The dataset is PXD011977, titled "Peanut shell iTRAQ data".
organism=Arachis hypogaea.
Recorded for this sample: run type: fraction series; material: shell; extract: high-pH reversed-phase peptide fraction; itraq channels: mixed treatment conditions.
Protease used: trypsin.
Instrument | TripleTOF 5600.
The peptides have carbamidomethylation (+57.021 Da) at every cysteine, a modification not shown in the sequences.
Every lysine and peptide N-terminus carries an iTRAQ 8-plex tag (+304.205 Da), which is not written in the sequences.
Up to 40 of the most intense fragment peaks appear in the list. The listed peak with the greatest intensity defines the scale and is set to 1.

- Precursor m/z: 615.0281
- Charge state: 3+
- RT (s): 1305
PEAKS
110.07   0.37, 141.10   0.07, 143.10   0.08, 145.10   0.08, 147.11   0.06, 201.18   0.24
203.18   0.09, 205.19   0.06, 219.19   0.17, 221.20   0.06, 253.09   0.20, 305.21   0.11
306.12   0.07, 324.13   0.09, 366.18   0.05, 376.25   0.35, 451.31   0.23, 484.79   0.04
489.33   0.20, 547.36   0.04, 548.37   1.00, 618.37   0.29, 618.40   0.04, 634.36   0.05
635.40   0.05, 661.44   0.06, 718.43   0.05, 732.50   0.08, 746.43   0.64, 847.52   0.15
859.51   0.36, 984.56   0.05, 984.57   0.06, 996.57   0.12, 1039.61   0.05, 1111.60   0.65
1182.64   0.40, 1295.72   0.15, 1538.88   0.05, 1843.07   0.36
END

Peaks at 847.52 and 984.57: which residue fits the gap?
The distance between the peaks is 137.05, which fits the residue mass of histidine (H), 137.06.

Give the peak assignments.
y(1) 451.31, y(2) 548.37, y(3) 661.44, y(4) 732.50, y(5) 847.52, y(6) 984.57, b(1) 376.25, b(2) 489.33, b(3) 618.37, b(4) 746.43, b(5) 859.51, b(6) 996.57, b(7) 1111.60, b(8) 1182.64, b(9) 1295.72, prec 1843.07, internal-HD 253.09, internal-HDA 324.13, Imm-H 110.07, cleaved tag 305.21

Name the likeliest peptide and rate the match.
ALEQLHDALPK 0.99

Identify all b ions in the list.
b1, b2, b3, b4, b5, b6, b7, b8 and b9.

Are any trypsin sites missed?
There are none.